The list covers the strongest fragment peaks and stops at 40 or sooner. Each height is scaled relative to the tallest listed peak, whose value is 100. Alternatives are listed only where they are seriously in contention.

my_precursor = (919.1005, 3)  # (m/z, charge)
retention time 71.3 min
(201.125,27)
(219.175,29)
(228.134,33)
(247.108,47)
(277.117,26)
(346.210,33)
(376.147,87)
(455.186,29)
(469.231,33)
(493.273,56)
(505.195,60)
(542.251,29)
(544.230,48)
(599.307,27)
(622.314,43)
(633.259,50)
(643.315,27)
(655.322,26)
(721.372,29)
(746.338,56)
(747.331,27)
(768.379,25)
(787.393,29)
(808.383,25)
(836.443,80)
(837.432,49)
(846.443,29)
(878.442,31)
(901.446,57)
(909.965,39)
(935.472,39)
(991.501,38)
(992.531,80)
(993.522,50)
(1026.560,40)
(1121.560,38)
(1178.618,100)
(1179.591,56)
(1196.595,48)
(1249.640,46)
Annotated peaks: {"internal VT": 201.125, "b(2)": 247.108, "internal FE": 277.117, "y(3)": 346.210, "b(3)": 376.147, "y(4)": 493.273, "b(4)": 505.195, "y(5)": 622.314, "b(5)": 633.259, "b(6)": 746.338, "y(7)": 836.443, "y(9)": 992.531, "y(11)": 1178.618, "y(12)": 1249.640}
Suggested sequence: (fo)-AFEEQLQSWC(cam)QAAGEGVTLEFAQK
Match probability: 0.90
Modified residues: formylation on the N-terminus and carbamidomethylation on C10
Formula: C121H179N31O41S
Theoretical neutral mass: 2754.2595 Da
Precursor error: +7.3 ppm
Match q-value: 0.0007
Organism: Homo sapiens

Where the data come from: Organism of origin: Homo sapiens. Sample details: material: kidney biopsy, formalin-fixed paraffin-embedded; clinical group: focal segmental glomerulosclerosis (children). Proteins were digested with trypsin. The instrument was Q Exactive HF, and the fragmentation method was HCD.